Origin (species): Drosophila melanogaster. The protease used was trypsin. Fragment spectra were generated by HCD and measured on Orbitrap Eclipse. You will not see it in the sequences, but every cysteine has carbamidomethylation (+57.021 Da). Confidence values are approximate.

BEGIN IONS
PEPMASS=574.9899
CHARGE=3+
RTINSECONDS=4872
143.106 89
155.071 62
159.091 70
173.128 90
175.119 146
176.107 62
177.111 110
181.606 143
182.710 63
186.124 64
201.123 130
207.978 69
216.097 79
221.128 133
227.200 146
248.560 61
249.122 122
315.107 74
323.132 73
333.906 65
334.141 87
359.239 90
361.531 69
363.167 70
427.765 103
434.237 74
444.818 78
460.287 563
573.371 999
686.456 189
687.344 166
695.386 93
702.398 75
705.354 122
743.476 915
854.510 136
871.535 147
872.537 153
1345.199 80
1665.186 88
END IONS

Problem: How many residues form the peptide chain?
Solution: Peptide length = 16 residues.

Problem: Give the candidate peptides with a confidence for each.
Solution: {"FTNVAATFQGIITALR": 0.99}

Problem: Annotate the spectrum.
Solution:
175.119 → y1
216.097 → int. TN
221.128 → a2
249.122 → b2
359.239 → y3
363.167 → b3
460.287 → y4
573.371 → y5
686.456 → y6
687.344 → b7-H2O
705.354 → b7
743.476 → y7
854.510 → y8-NH3
871.535 → y8
872.537 → y8 isotope

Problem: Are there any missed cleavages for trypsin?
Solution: No missed cleavages.

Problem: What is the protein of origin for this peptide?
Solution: ATP-citrate synthase (Q6AWP8), residues 349 to 364; the same sequence is also encoded elsewhere (other genes: 1).